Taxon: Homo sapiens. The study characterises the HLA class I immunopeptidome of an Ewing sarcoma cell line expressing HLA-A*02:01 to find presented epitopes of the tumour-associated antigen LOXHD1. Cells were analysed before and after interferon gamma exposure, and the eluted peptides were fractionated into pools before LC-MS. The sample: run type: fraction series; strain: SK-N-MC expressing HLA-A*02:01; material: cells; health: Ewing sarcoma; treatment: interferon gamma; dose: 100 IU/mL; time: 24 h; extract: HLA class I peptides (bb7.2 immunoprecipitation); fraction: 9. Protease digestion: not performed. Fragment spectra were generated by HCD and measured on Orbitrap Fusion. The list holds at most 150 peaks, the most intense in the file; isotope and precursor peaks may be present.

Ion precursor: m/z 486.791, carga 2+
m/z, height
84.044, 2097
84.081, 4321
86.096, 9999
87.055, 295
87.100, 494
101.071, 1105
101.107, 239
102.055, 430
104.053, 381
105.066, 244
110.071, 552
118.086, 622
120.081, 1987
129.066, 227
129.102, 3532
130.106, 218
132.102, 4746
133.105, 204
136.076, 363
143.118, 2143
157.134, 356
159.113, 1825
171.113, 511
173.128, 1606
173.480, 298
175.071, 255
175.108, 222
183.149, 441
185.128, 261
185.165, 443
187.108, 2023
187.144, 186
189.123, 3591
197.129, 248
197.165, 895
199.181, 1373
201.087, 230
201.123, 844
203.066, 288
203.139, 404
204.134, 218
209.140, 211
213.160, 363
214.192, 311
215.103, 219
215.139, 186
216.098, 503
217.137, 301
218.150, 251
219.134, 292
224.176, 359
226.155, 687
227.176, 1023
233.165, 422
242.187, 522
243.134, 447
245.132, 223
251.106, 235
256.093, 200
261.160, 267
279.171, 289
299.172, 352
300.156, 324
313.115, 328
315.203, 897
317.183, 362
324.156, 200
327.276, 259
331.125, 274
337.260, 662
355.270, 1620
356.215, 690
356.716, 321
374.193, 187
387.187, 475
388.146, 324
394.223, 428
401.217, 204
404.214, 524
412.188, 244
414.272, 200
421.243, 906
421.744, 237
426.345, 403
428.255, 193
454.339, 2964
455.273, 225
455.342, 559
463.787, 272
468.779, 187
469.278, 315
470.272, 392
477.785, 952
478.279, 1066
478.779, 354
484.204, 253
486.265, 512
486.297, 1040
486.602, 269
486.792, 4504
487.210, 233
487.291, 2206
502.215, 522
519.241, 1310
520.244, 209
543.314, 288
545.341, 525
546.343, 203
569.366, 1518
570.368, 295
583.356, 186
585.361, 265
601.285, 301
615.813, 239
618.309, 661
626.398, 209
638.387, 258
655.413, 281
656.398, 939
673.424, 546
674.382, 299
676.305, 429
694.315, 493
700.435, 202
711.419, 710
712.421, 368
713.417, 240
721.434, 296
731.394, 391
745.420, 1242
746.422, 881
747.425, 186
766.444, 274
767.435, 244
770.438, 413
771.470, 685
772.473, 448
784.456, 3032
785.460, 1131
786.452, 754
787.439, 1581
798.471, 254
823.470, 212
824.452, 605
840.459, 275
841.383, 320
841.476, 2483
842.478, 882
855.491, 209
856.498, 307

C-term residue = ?
L/I = leucine or isoleucine.

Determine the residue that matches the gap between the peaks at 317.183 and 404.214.
The gap comes to 87.031. The residue that fits is serine (S), residue mass 87.032.

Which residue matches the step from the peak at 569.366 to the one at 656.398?
For a gap of 87.032, the match is serine (S), with residue mass 87.032.

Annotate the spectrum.
y1 = 132.102, y2 = 189.123, y3 = 317.183, y4 = 404.214, y5 = 519.241, y6 = 618.309, y7 = 731.394, b2 = 242.187, b3 = 355.270, b4 = 454.339, b5 = 569.366, b6 = 656.398, b7 = 784.456, b8 = 841.476, b8^2 = 421.243, y2-H2O = 171.113, y3-H2O = 299.172, y3-NH3 = 300.156, y4-NH3 = 387.187, y5-NH3 = 502.215, y6-NH3 = 601.285, b2-H2O = 224.176, b3-H2O = 337.260, b6-H2O = 638.387, b7-H2O = 766.444, b7-NH3 = 767.435, b8-H2O = 823.470, b8-NH3 = 824.452, a1 = 101.107, a2 = 214.192, a3 = 327.276, a4 = 426.345, precursor-H2O^2 = 477.785, precursor-NH3^2 = 478.279, precursor^2 = 486.792, int. DS-CO = 175.071, int. LV-CO = 185.165, int. VD-CO = 187.108, int. LL-CO = 199.181, int. DS = 203.066, int. LV = 213.160, int. VD = 215.103, int. SQ = 216.098, int. LL = 227.176, int. DSQ-H2O = 313.115, int. DSQ = 331.125, int. DSQG = 388.146, imm Q-NH3 = 84.044, imm K-NH3 = 84.081, imm L/I = 86.096, imm Q = 101.071, imm L/I isotope = 87.100, y1 isotope = 133.105, b8^2 isotope = 421.744, b4 isotope = 455.342, precursor-NH3^2 isotope = 478.779, precursor^2 isotope = 487.291, y5 isotope = 520.244, b5 isotope = 570.368, b7 isotope = 785.460, b8 isotope = 842.478

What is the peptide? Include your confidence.
KLLVDSQGL (0.99)

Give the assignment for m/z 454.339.
m/z 454.339 is due to b4, that is, the first 4 residues (KLLV), charge 1+.

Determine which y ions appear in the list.
y1, y2, y3, y4, y5, y6 and y7.

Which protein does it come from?
SAM and SH3 domain-containing protein 1 (SASH1, O94885), residues 709 to 717.

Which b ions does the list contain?
b2, b3, b4, b5, b6, b7 and b8.